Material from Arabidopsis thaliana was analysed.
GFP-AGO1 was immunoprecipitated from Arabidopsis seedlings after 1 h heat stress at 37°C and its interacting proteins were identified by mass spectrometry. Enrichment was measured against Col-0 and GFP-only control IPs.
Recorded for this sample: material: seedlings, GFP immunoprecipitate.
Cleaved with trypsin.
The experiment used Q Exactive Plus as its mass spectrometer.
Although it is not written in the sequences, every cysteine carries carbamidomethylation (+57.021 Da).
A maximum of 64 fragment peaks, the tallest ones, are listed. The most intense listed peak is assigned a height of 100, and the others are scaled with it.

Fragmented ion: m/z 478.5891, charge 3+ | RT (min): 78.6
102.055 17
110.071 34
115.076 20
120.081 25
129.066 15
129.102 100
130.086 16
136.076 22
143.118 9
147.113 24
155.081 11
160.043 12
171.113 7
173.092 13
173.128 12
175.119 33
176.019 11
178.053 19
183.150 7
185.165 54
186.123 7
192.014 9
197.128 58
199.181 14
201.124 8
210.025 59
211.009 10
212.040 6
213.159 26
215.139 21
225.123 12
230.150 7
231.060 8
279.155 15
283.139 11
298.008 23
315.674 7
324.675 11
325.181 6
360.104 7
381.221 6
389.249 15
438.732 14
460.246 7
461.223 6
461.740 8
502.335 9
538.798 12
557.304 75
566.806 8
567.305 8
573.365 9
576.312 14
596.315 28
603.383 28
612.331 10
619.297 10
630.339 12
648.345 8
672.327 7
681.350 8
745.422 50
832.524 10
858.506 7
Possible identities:
- EIDDETKTLTLR (99%)
Elemental formula: C60H104N16O24
Theoretical neutral mass: 1432.7409 Da
Error: +3.2 ppm
Backbone bonds with an ion: 7 of 11
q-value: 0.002
Observed mass: 1432.745 Da
Residues whose order the peaks leave open: E1-I2, D4-E5, T6-K7, T10-L11
Fragment matches:
102.055 17 a1
110.071 34 ?
115.076 20 ?
120.081 25 ?
129.066 15 ?
129.102 100 ?
130.086 16 ?
136.076 22 ?
143.118 9 ?
147.113 24 ?
155.081 11 ?
160.043 12 ?
171.113 7 ?
173.092 13 ?
173.128 12 ?
175.119 33 y1
176.019 11 ?
178.053 19 ?
183.150 7 ?
185.165 54 ?
186.123 7 y3-H2O++
192.014 9 ?
197.128 58 ?
199.181 14 ?
201.124 8 ?
210.025 59 ?
211.009 10 ?
212.040 6 ?
213.159 26 ?
215.139 21 a2
225.123 12 b2-H2O
230.150 7 ?
231.060 8 ?
279.155 15 ?
283.139 11 ?
298.008 23 ?
315.674 7 ?
324.675 11 ?
325.181 6 ?
360.104 7 ?
381.221 6 ?
389.249 15 y3
438.732 14 ?
460.246 7 ?
461.223 6 ?
461.740 8 ?
502.335 9 y4
538.798 12 y9++
557.304 75 ?
566.806 8 ?
567.305 8 ?
573.365 9 ?
576.312 14 ?
596.315 28 y10++
603.383 28 y5
612.331 10 ?
619.297 10 ?
630.339 12 ?
648.345 8 ?
672.327 7 ?
681.350 8 ?
745.422 50 ?
832.524 10 y7
858.506 7 ?